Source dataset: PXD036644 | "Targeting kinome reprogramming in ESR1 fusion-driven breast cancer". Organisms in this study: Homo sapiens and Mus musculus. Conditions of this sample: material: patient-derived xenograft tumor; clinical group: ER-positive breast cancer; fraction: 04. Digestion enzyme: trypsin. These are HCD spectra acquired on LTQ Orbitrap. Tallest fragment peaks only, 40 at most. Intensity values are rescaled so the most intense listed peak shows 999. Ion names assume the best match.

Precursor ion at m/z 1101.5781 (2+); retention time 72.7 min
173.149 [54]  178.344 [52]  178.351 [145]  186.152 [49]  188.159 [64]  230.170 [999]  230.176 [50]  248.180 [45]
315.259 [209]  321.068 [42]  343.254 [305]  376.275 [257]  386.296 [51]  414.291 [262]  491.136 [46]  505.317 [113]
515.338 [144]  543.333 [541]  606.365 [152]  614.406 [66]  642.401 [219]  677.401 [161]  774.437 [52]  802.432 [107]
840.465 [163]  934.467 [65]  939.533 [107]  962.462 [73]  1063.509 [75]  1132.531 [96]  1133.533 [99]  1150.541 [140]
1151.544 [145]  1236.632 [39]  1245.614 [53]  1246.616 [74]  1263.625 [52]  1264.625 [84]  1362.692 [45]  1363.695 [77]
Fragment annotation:
- y1 +K(+229.16), 376.28
- y2 +E, 505.32
- y3 +T, 606.37
- y4 +A, 677.40
- y5 +Y, 840.47
- y6 +V, 939.53
- b1 +(+229.16)-I, 343.25
- b2 +A, 414.29
- b3 +E, 543.33
- b4 +V, 642.40
- b5 +C(+57.02), 802.43
- b6 +C(+57.02), 962.46
- b7 +T, 1063.51
- b8 +S, 1150.54
- b9 +I, 1263.63
- b10 +V, 1362.69
- b8-H2O, 1132.53
- b9-H2O, 1245.61
- a1, 315.26
- a2, 386.30
- a3, 515.34
- a4, 614.41
- a5, 774.44
- a6, 934.47
- internal C(+57.02)C(+57.02), 321.07
- intact tag, 230.17
- b8-H2O 13C, 1133.53
- b8 13C, 1151.54
- b9-H2O 13C, 1246.62
Hits:
1) (+229.16)-IAEVC(+57.02)C(+57.02)TSIVYATEK(+229.16) - 0.50
2) (+229.16)-LAEVC(+57.02)C(+57.02)TSIVYATEK(+229.16) - 0.50
Leucine and isoleucine cannot be told apart here.
Observed mass: 2201.142 Da